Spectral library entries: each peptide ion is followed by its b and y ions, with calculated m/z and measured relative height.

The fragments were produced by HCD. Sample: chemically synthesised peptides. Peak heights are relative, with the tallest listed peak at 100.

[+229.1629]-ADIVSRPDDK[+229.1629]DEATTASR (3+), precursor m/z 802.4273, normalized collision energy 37
x 735.363 | ab 100 | ann y_7
x 416.234 | ab 98 | ann b_2
x 542.303 | ab 95 | ann b_8++
x 599.817 | ab 88 | ann b_9++
x 175.119 | ab 77 | ann y_1
x 835.959 | ab 66 | ann b_11++
x 1207.648 | ab 59 | ann y_9
x 995.524 | ab 58 | ann y_16++
x 1116.081 | ab 56 | ann b_17++
x 604.328 | ab 48 | ann y_9++
x 1322.675 | ab 45 | ann y_10
x 661.841 | ab 42 | ann y_10++
x 606.321 | ab 39 | ann y_6
x 628.387 | ab 31 | ann b_4
x 436.264 | ab 29 | ann b_6++
x 529.318 | ab 28 | ann b_3
x 1083.600 | ab 27 | ann b_8
x 1198.627 | ab 27 | ann b_9
x 301.207 | ab 23 | ann b_1
x 767.881 | ab 21 | ann y_12++
x 986.523 | ab 20 | ann b_14++
x 715.419 | ab 16 | ann b_5
x 1053.037 | ab 15 | ann y_17++
x 1534.755 | ab 15 | ann y_12
x 900.481 | ab 11 | ann b_12++
x 850.390 | ab 10 | ann y_8
x 938.982 | ab 9 | ann y_15++
x 1072.565 | ab 9 | ann b_16++
x 434.236 | ab 8 | ann y_4
x 889.448 | ab 8 | ann y_14++
x 262.151 | ab 7 | ann y_2
x 333.188 | ab 7 | ann y_3
x 1037.047 | ab 7 | ann b_15++
x 778.446 | ab 6 | ann b_10++
x 535.283 | ab 5 | ann y_5
x 935.999 | ab 5 | ann b_13++
x 845.932 | ab 3 | ann y_13++
x 484.790 | ab 2 | ann b_7++
x 719.355 | ab 2 | ann y_11++

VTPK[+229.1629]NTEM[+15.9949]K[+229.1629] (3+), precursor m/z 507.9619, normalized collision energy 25
x 661.381 | ab 100 | ann y_7++
x 652.354 | ab 31 | ann y_3
x 201.123 | ab 28 | ann b_2
x 523.311 | ab 28 | ann y_2
x 376.276 | ab 9 | ann y_1
x 435.766 | ab 9 | ann b_6++
x 753.401 | ab 9 | ann y_4
x 377.204 | ab 6 | ann y_4++
x 385.242 | ab 6 | ann b_5++
x 500.287 | ab 6 | ann b_7++
x 612.855 | ab 6 | ann y_6++
x 867.444 | ab 6 | ann y_5
x 434.226 | ab 3 | ann y_5++
x 655.434 | ab 3 | ann b_4
x 769.477 | ab 3 | ann b_5

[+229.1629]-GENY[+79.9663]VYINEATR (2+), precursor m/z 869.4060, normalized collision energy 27
x 1148.523 | ab 100 | ann b_7
x 347.204 | ab 99 | ann y_3
x 175.119 | ab 92 | ann y_1
x 590.289 | ab 82 | ann y_5
x 416.234 | ab 76 | ann b_2
x 872.375 | ab 73 | ann b_5
x 1035.439 | ab 62 | ann b_6
x 1391.608 | ab 53 | ann b_9
x 866.437 | ab 45 | ann y_7
x 1322.578 | ab 45 | ann y_10
x 703.373 | ab 44 | ann y_6
x 476.246 | ab 38 | ann y_4
x 1262.566 | ab 33 | ann b_8
x 276.167 | ab 30 | ann y_2
x 287.192 | ab 30 | ann b_1
x 530.277 | ab 29 | ann b_3
x 965.505 | ab 27 | ann y_8
x 773.307 | ab 24 | ann b_4

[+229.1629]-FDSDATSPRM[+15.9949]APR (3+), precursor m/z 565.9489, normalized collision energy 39
x 694.325 | ab 100 | ann b_4
x 492.266 | ab 33 | ann b_2
x 175.119 | ab 29 | ann y_1
x 501.761 | ab 25 | ann y_9++
x 765.362 | ab 25 | ann b_5
x 343.209 | ab 19 | ann y_3
x 272.172 | ab 13 | ann y_2
x 579.298 | ab 11 | ann b_3
x 603.801 | ab 11 | ann b_9++
x 377.239 | ab 10 | ann b_1
x 866.409 | ab 6 | ann b_6
x 602.791 | ab 5 | ann y_11++
x 953.441 | ab 5 | ann b_7
x 677.319 | ab 3 | ann b_10++
x 712.838 | ab 3 | ann b_11++
x 372.203 | ab 2 | ann y_6++
x 490.244 | ab 2 | ann y_4
x 559.275 | ab 2 | ann y_10++
x 646.345 | ab 2 | ann y_5
x 660.304 | ab 2 | ann y_12++
x 761.364 | ab 2 | ann b_12++

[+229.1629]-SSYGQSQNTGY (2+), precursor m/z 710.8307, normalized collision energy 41
x 752.378 | ab 100 | ann b_5
x 624.319 | ab 96 | ann b_4
x 567.298 | ab 81 | ann b_3
x 404.234 | ab 59 | ann b_2
x 839.410 | ab 39 | ann b_6
x 182.081 | ab 31 | ann y_1
x 317.202 | ab 21 | ann b_1
x 239.103 | ab 17 | ann y_2
x 967.468 | ab 15 | ann b_7
x 1081.511 | ab 9 | ann b_8
x 340.150 | ab 3 | ann y_3

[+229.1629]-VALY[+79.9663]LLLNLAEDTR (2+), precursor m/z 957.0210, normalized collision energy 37
x 276.167 | ab 100 | ann y_2
x 329.239 | ab 48 | ann b_1
x 400.276 | ab 37 | ann b_2
x 513.360 | ab 26 | ann b_3
x 869.474 | ab 25 | ann b_5
x 756.389 | ab 23 | ann b_4
x 982.558 | ab 23 | ann b_6
x 175.119 | ab 21 | ann y_1
x 818.400 | ab 14 | ann y_7
x 931.484 | ab 14 | ann y_8
x 1584.803 | ab 12 | ann y_13
x 1044.568 | ab 10 | ann y_9
x 591.273 | ab 9 | ann y_5
x 1095.642 | ab 9 | ann b_7
x 704.357 | ab 8 | ann y_6
x 1157.652 | ab 8 | ann y_10
x 1209.685 | ab 8 | ann b_8
x 391.194 | ab 7 | ann y_3
x 757.387 | ab 5 | ann y_12++
x 1400.682 | ab 5 | ann y_11
x 1637.875 | ab 5 | ann b_12
x 520.236 | ab 4 | ann y_4

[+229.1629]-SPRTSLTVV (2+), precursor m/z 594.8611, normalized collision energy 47
x 317.202 | ab 100 | ann b_1
x 379.722 | ab 33 | ann b_5++
x 486.787 | ab 24 | ann b_7++
x 217.155 | ab 23 | ann y_2
x 431.286 | ab 19 | ann y_4
x 118.086 | ab 17 | ann y_1
x 436.264 | ab 16 | ann b_6++
x 872.520 | ab 14 | ann y_8
x 336.206 | ab 10 | ann b_4++
x 318.202 | ab 9 | ann y_3
x 758.436 | ab 9 | ann b_5
x 536.322 | ab 7 | ann b_8++
x 436.764 | ab 6 | ann y_8++
x 972.568 | ab 6 | ann b_7
x 871.520 | ab 5 | ann b_6
x 570.356 | ab 3 | ann b_3
x 671.404 | ab 3 | ann b_4
x 388.237 | ab 2 | ann y_7++
x 775.467 | ab 2 | ann y_7

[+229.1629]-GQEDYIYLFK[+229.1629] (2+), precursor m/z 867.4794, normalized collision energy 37
x 659.320 | ab 100 | ann b_4
x 822.383 | ab 56 | ann b_5
x 935.467 | ab 46 | ann b_6
x 376.276 | ab 45 | ann y_1
x 523.344 | ab 43 | ann y_2
x 799.492 | ab 35 | ann y_4
x 1098.531 | ab 35 | ann b_7
x 636.428 | ab 27 | ann y_3
x 1211.615 | ab 17 | ann b_8
x 415.250 | ab 16 | ann b_2
x 544.293 | ab 16 | ann b_3
x 287.192 | ab 15 | ann b_1
x 1075.639 | ab 15 | ann y_6
x 912.576 | ab 10 | ann y_5
x 1358.683 | ab 5 | ann b_9
x 1190.666 | ab 4 | ann y_7
x 1319.708 | ab 3 | ann y_8

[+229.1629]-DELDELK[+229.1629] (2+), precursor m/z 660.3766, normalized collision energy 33
x 702.351 | ab 100 | ann b_4
x 618.402 | ab 94 | ann y_3
x 376.276 | ab 80 | ann y_1
x 345.197 | ab 65 | ann b_1
x 474.240 | ab 56 | ann b_2
x 489.360 | ab 48 | ann y_2
x 831.393 | ab 44 | ann b_5
x 975.556 | ab 30 | ann y_6
x 846.513 | ab 29 | ann y_5
x 587.324 | ab 27 | ann b_3
x 733.429 | ab 26 | ann y_4
x 944.477 | ab 26 | ann b_6

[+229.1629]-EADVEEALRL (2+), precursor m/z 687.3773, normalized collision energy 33
x 545.277 | ab 100 | ann b_3
x 829.478 | ab 55 | ann y_7
x 621.830 | ab 45 | ann b_9++
x 773.388 | ab 45 | ann b_5
x 472.324 | ab 36 | ann y_4
x 902.430 | ab 36 | ann b_6
x 359.213 | ab 27 | ann b_1
x 601.367 | ab 27 | ann y_5
x 973.468 | ab 27 | ann b_7
x 644.345 | ab 18 | ann b_4
x 1015.542 | ab 18 | ann y_9
x 430.250 | ab 9 | ann b_2
x 1086.552 | ab 9 | ann b_8

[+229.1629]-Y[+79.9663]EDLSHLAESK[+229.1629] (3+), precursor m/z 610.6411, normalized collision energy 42
x 663.387 | ab 100 | ann y_4
x 717.269 | ab 91 | ann b_3
x 463.308 | ab 57 | ann y_2
x 592.350 | ab 42 | ann y_3
x 776.472 | ab 35 | ann y_5
x 830.353 | ab 35 | ann b_4
x 917.385 | ab 32 | ann b_5
x 376.276 | ab 31 | ann y_1
x 527.726 | ab 17 | ann b_6++
x 473.200 | ab 12 | ann b_1
x 602.242 | ab 9 | ann b_2
x 457.269 | ab 4 | ann y_6++
x 584.268 | ab 2 | ann b_7++
x 913.530 | ab 2 | ann y_6
x 1054.444 | ab 2 | ann b_6
x 500.785 | ab 1 | ann y_7++
x 619.786 | ab 1 | ann b_8++

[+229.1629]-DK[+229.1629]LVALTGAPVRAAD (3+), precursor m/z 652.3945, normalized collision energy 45
x 457.807 | ab 100 | ann b_4++
x 408.273 | ab 94 | ann b_3++
x 493.326 | ab 83 | ann b_5++
x 351.731 | ab 64 | ann b_2++
x 345.197 | ab 53 | ann b_1
x 628.903 | ab 37 | ann b_8++
x 549.868 | ab 26 | ann b_6++
x 628.341 | ab 22 | ann y_6
x 857.448 | ab 22 | ann y_9
x 1041.569 | ab 21 | ann y_11
x 756.400 | ab 20 | ann y_8
x 664.421 | ab 15 | ann b_9++
x 600.392 | ab 14 | ann b_7++
x 970.532 | ab 11 | ann y_10
x 432.220 | ab 9 | ann y_4
x 702.455 | ab 9 | ann b_2
x 815.539 | ab 8 | ann b_3
x 914.608 | ab 8 | ann b_4
x 1140.637 | ab 8 | ann y_12
x 205.082 | ab 6 | ann y_2
x 985.645 | ab 6 | ann b_5
x 314.674 | ab 5 | ann y_6++
x 531.289 | ab 5 | ann y_5
x 699.378 | ab 5 | ann y_7
x 134.045 | ab 4 | ann y_1
x 805.993 | ab 4 | ann y_14++
x 1253.721 | ab 4 | ann y_13
x 276.119 | ab 2 | ann y_3
x 762.482 | ab 2 | ann b_11++

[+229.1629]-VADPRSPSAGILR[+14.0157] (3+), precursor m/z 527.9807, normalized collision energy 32
x 534.320 | ab 100 | ann y_10++
x 515.303 | ab 45 | ann b_3
x 189.135 | ab 2 | ann y_1
x 814.478 | ab 1 | ann y_8